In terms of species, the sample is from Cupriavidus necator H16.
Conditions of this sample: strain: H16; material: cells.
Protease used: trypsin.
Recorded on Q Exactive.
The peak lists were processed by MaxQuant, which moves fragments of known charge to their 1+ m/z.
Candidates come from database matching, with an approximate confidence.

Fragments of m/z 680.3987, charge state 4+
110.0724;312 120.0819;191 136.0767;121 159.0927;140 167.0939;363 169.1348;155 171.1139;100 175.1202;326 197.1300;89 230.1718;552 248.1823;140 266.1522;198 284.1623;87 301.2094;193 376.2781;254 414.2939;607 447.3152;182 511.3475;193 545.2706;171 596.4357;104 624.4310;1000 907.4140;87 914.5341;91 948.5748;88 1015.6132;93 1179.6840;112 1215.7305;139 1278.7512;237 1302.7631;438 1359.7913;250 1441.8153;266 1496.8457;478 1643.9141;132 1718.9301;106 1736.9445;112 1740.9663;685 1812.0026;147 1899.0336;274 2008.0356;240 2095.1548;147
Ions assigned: 110.07 is imm(H), 120.08 is imm(F), 169.13 is internal-PV-28, 175.12 is y1, 197.13 is internal-PV, 230.17 is cleaved tag, 266.15 is internal-PVS-18, 284.16 is internal-PVS, 301.21 is b1, 414.29 is b2, 511.35 is b3, 545.27 is y5, 596.44 is a4, 624.43 is b4, 1015.61 is y7, 1215.73 is y9, 1302.76 is y10, 1359.79 is precursor(2+), 1496.85 is y11, 1643.91 is y12, 1740.97 is y13, 1812.00 is y14, 1899.03 is y15, 2095.15 is y17
Best match: (+229.16)-ALPLPVSAPFH(+57.02)SSLLK(+229.16)PASDR - 75%